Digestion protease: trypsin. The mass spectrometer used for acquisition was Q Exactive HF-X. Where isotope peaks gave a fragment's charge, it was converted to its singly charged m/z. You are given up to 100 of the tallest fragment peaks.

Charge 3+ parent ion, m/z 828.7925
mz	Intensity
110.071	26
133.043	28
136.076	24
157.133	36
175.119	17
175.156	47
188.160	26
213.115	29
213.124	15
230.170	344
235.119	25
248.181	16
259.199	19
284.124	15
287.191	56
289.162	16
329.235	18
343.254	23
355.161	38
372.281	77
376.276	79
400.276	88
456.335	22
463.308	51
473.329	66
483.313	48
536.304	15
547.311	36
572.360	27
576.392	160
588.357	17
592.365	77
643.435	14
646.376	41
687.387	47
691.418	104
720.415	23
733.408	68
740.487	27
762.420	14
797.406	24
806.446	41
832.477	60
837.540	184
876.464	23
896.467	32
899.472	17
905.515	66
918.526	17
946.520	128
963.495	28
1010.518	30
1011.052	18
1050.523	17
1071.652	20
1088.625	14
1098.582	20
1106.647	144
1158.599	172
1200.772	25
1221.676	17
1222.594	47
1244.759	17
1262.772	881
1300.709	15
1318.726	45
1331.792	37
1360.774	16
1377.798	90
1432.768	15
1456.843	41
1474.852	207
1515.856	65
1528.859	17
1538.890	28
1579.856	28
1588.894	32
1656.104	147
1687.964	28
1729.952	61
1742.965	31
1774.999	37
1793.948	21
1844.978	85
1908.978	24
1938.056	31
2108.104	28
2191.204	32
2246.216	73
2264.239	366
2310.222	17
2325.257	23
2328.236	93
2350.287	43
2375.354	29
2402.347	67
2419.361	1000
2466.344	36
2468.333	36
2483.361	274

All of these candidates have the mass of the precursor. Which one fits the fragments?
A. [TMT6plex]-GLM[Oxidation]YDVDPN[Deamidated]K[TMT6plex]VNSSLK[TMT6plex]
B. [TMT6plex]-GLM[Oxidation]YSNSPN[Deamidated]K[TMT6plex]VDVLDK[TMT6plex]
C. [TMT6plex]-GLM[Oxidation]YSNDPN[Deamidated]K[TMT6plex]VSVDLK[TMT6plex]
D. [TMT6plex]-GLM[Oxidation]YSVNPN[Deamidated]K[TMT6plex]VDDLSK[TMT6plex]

Answer: D, [TMT6plex]-GLM[Oxidation]YSVNPN[Deamidated]K[TMT6plex]VDDLSK[TMT6plex]. Number of matched b and y ions: 8 for A, 8 for B, 8 for C and 23 for D.

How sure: confident
Annotated peaks:
136.076,Y immonium
230.170,tag ion
259.199,a1
287.191,b1
372.281,a2
376.276,y1
400.276,b2
463.308,y2
483.313,b3-CH4SO
547.311,b3
572.360,internal N[Deamidated]K[TMT6plex]V
576.392,y3
646.376,b4-CH4SO
687.387,internal N[Deamidated]K[TMT6plex]VD
691.418,y4
733.408,b5-CH4SO
797.406,b5
806.446,y5
832.477,b6-CH4SO
896.467,b6
899.472,internal PN[Deamidated]K[TMT6plex]VDD
905.515,y6
946.520,b7-CH4SO
1010.518,b7
1158.599,b9-CH4SO
1222.594,b9
1244.759,y7-H2O
1262.772,y7
1360.774,y8-NH3
1377.798,y8
1456.843,y9-H2O
1474.852,y9
1515.856,b10-CH4SO
1579.856,b10
1588.894,y10
1687.964,y11
1729.952,b12-CH4SO
1774.999,y12
1793.948,b12
1844.978,b13-CH4SO
1908.978,b13
1938.056,y13